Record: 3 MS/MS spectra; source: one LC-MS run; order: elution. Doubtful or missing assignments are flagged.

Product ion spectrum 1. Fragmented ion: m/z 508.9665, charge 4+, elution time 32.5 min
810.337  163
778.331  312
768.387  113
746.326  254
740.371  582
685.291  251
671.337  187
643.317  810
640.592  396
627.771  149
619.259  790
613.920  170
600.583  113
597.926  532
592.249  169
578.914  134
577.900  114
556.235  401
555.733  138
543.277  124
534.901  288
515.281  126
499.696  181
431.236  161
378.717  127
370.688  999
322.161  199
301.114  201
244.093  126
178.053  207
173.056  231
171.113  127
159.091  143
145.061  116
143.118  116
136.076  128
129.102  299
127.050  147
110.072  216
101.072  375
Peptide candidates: not identified

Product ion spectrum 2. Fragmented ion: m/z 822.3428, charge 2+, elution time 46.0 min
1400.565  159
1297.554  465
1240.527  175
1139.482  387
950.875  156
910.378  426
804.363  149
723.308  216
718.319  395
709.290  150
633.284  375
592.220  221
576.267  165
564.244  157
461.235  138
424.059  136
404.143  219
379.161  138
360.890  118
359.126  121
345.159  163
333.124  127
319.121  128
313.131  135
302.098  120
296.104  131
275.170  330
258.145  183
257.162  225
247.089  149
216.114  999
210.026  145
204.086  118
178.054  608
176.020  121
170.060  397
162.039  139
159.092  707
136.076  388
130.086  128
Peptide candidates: {"WC(cam)GTTQNYD(cam)ADQK": "leaning"}
Labelled peaks: y1-NH3 = 130.086 | immonium Y = 136.076 | immonium W = 159.092 | y2-H2O = 257.162 | y2-NH3 = 258.145 | y2 = 275.170 | a2 = 319.121 | b3 = 404.143 | y4 = 461.235 | y5 = 633.284 | y7 = 910.378 | y9 = 1139.482 | y10 = 1240.527 | y11 = 1297.554

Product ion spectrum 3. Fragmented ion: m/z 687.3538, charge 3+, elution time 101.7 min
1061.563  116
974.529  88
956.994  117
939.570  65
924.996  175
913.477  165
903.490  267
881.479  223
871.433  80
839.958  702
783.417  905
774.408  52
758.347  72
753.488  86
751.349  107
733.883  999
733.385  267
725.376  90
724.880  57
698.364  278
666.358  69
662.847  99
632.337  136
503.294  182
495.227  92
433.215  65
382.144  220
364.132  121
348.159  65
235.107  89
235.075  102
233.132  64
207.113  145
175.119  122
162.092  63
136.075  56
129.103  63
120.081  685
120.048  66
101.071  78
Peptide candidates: no confident match

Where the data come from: Proteins were proteolysed with trypsin. Measured on Q Exactive.